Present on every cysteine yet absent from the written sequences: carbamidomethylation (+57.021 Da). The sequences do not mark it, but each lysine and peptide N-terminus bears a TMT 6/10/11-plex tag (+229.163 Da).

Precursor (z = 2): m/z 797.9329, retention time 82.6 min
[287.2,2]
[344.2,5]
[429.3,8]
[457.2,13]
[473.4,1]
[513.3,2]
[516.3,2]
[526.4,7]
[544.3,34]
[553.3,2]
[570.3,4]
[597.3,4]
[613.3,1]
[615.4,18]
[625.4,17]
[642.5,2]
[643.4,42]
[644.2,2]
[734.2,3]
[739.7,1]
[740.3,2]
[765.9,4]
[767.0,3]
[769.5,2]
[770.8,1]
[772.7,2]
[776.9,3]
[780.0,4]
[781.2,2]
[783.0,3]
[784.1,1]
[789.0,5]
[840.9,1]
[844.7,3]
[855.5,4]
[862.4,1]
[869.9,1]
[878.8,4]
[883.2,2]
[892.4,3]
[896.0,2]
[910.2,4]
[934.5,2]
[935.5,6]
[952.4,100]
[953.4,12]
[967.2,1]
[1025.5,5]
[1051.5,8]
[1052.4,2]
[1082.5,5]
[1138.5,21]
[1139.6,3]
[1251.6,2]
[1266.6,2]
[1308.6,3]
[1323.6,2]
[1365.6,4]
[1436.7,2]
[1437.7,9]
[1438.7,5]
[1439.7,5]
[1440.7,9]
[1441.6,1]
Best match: GGISVPGPMGPSGPR 99%
Molecular formula: C66[13C]4H116N19[15N]O20S
Precursor mass error: +0.8 ppm
Intensity explained: 76%
Cleavages seen: 10 of 14
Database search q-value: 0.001
Protein: Collagen alpha-1(I) chain (COL1A1, P02452)
Assigned peaks: 287.2 = b1, 344.2 = b2, 429.3 = a3, 457.2 = b3, 513.3 = y5, 516.3 = a4, 544.3 = b4, 570.3 = y6, 615.4 = a5, 625.4 = b5-H2O, 643.4 = b5, 644.2 = b5 13C, 769.5 = a7, 789.0 = parent-H2O(2+), 855.5 = y9, 935.5 = y10-NH3, 952.4 = y10, 953.4 = y10 13C, 1025.5 = b9, 1051.5 = y11, 1052.4 = y11 13C, 1082.5 = b10, 1138.5 = y12, 1139.6 = y12 13C, 1251.6 = y13, 1266.6 = b12, 1308.6 = y14, 1323.6 = b13

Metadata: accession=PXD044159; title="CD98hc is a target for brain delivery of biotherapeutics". The sample derives from Homo sapiens. Digested with trypsin. Precursors were fragmented using CID; instrument: Orbitrap Fusion. Fragment m/z values are accurate only to about 0.5.